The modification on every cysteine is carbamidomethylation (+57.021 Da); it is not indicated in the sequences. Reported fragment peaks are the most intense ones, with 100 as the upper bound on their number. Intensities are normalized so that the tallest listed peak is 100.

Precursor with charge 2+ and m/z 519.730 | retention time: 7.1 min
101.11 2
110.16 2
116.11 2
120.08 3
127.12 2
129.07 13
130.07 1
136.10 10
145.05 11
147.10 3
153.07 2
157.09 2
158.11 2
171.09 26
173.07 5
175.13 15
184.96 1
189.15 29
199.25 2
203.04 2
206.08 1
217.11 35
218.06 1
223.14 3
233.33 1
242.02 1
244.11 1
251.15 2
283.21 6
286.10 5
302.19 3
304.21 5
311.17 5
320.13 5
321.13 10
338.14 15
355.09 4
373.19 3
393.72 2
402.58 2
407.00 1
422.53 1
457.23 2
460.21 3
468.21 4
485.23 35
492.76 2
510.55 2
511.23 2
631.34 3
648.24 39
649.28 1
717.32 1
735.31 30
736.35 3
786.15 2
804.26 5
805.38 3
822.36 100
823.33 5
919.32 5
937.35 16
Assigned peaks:
175.13  y1
338.14  y2
485.23  y3
648.24  y4
735.31  y5
822.36  y6
937.35  y7
217.11  b2
304.21  b3
158.11  y1-NH3
320.13  y2-H2O
321.13  y2-NH3
468.21  y3-NH3
631.34  y4-NH3
804.26  y6-H2O
919.32  y7-H2O
286.10  b3-H2O
373.19  b4-H2O
189.15  a2
120.08  immonium F
136.10  immonium Y
649.28  y4 isotope
736.35  y5 isotope
823.33  y6 isotope
Leading candidate: TDSSYFYR (prob. 99%)
Modified residues: none | Chemical formula: C47H63N11O16 | Monoisotopic mass: 1037.4454 Da | Backbone bonds with an ion: 7 of 7 | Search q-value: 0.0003

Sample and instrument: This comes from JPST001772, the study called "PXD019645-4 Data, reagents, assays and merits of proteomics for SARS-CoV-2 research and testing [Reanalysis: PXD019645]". Spectral libraries for DIA and PRM assays of viral proteins were also generated. The digesting enzyme was trypsin. MS instrument: Orbitrap Fusion Lumos. Fragment masses are of low resolution, good to about 0.5 m/z.